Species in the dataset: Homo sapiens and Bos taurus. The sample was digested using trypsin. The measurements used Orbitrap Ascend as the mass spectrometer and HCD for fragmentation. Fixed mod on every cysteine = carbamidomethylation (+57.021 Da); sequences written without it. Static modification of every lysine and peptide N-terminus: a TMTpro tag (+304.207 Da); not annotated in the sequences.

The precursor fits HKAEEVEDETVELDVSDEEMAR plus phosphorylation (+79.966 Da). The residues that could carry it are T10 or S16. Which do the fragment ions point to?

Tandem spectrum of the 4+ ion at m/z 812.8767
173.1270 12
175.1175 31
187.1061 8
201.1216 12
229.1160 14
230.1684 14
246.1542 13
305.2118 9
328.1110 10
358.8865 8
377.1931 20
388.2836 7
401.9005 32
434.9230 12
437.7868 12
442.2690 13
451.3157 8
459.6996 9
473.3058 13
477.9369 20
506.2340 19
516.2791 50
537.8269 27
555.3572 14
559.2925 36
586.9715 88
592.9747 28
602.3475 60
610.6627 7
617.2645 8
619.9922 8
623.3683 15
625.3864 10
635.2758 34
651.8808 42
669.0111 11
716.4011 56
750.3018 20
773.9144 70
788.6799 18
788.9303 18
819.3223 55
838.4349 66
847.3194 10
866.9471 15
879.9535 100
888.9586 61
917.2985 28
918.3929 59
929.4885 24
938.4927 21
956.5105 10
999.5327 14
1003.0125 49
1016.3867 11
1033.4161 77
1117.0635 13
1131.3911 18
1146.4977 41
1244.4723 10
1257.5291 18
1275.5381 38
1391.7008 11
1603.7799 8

S16 bears the modification, and the peptide is HKAEEVEDETVELDVS[+79.9663]DEEMAR. Ion(s) b10++ at 888.9586, y7 at 917.2985 and b12++ at 1003.0125: match for S16, no match for T10.

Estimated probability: 99%
Annotation: y1 +R at 175.1175 | y2 +A at 246.1542 | y3 +M at 377.1931 | y4 +E at 506.2340 | y5 +E at 635.2758 | y6 +D at 750.3018 | y7 +S[+79.9663] at 917.2985 | y9 +DV at 1131.3911 | y10 +L at 1244.4723 | b1 +H at 442.2690 | b2++ +K at 437.7868 | b3++ +A at 473.3058 | b4++ +E at 537.8269 | b4+++ at 358.8865 | b5++ +E at 602.3475 | b5+++ at 401.9005 | b6++ +V at 651.8808 | b6+++ at 434.9230 | b7++ +E at 716.4011 | b7+++ at 477.9369 | b8++ +D at 773.9144 | b8+++ at 516.2791 | b9++ +E at 838.4349 | b9+++ at 559.2925 | b10++ +T at 888.9586 | b10+++ at 592.9747 | b11++ +V at 938.4927 | b12++ +E at 1003.0125 | b12+++ at 669.0111 | b14++ +LD at 1117.0635 | y5-H2O at 617.2645 | y7-H3PO4 at 819.3223 | y8-H3PO4 at 918.3929 | y8-H3PO4++ at 459.6996 | y9-H3PO4 at 1033.4161 | y10-H3PO4 at 1146.4977 | y11-H3PO4 at 1275.5381 | b10-H2O++ at 879.9535 | b11-H2O++ at 929.4885 | TV-CO internal at 173.1270 | TV internal at 201.1216 | EV internal at 229.1160 | tag ion at 305.2118